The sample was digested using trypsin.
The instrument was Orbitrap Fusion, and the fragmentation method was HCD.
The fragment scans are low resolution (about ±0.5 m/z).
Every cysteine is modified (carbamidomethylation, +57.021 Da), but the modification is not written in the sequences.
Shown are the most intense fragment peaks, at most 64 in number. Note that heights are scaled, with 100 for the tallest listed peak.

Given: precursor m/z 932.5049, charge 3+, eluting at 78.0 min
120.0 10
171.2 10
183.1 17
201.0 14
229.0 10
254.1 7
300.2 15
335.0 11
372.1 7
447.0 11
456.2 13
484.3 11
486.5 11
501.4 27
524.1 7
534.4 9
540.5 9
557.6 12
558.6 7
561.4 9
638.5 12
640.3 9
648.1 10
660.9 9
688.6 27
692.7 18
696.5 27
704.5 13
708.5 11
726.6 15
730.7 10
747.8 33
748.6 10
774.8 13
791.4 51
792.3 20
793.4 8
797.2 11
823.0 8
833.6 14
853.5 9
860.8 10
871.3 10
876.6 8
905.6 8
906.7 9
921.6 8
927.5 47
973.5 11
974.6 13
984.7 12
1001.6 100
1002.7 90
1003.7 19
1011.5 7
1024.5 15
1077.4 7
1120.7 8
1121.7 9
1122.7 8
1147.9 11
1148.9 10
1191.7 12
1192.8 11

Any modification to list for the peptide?
Modifications to report: none.

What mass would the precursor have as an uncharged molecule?
That works out to 2794.493 Da: (m/z − 1.00728) × 3.

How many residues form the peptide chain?
The peptide has 28 residues.

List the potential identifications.
1. VEAALPAHAIFASNTSTLPISGLAQTSK (0.99)

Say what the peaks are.
534.4 y5; 704.5 y7 +GL; 791.4 y8 +S; 1001.6 y10 +PI; 501.4 y10++; 300.2 b3 +VEA; 484.3 b5 +AL; 973.5 b10; 1120.7 b11 +F; 1191.7 b12 +A; 747.8 b15++ +SNT; 120.0 F immonium; 792.3 y8 13C; 1192.8 b12 13C

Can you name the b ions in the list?
b3, b5, b10, b11, b12 and b15.

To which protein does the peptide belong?
enoyl-CoA hydratase (BK022_15555, A0A1S1P2N7), residues 429 to 456; it is shared, with other genes numbering 2.

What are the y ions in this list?
y5, y7, y8 and y10.